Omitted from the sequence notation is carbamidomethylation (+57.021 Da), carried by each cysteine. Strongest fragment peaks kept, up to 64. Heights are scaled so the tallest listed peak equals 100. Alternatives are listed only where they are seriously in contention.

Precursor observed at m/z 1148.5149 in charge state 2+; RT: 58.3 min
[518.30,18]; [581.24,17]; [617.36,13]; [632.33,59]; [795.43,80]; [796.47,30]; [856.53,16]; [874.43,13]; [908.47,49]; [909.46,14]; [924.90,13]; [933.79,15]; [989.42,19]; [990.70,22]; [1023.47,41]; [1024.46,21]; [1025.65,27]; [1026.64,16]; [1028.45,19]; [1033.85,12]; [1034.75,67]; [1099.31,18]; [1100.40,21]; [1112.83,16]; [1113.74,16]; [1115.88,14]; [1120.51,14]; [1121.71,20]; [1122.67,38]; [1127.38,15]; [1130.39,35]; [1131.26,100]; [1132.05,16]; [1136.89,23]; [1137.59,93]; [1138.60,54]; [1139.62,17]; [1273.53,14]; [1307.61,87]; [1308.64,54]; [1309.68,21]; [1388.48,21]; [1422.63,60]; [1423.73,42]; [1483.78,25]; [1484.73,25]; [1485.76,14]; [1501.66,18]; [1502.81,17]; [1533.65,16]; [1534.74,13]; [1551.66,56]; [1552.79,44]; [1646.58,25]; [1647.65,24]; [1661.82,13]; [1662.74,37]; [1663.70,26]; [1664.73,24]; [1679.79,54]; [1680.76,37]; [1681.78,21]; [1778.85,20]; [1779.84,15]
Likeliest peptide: EVSDSVQEDGLNDLYNNQEK
Conf.: 0.99
Mods: none; Theoretical neutral mass: 2295.0139 Da; Cleavages seen: 11 of 19; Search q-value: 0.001; Protein: Lipoprotein, putative (BB_K01, O50805); Position in protein: 38-57; Taxon: Borreliella burgdorferi; Precursor neutral mass: 2295.015 Da; Residues whose order the peaks leave open: E1-V2, S3-S5, G10-L11, N16-K20
Peak identities:
518.30,y4+ or b5+
617.36,b6+
632.33,y5+
795.43,y6+
796.47,y6+ 13C
856.53,b8-H2O+
874.43,b8+
908.47,y7+
909.46,y7+ 13C
989.42,b9+
1023.47,y8+
1024.46,y8+ 13C
1025.65,y18-H2O++
1028.45,b10-H2O+
1034.75,y18++
1120.51,y9-NH3+
1137.59,y9+
1138.60,y9+ 13C
1273.53,b12+
1307.61,y11+
1308.64,y11+ 13C
1388.48,b13+
1422.63,y12+
1423.73,y12+ 13C
1484.73,b14-NH3+
1485.76,b14-NH3+ 13C
1501.66,b14+
1502.81,b14+ 13C
1551.66,y13+
1552.79,y13+ 13C
1662.74,y14-NH3+
1663.70,y14-NH3+ 13C
1679.79,y14+
1680.76,y14+ 13C
1778.85,y15+
1779.84,y15+ 13C

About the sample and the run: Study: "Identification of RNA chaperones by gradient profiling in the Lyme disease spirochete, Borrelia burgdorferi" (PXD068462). Sample: Borreliella burgdorferi. Enzymatic digestion was performed using trypsin. Measured on LTQ Orbitrap Velos (CID). MS2 resolution: low (0.5 m/z tolerance).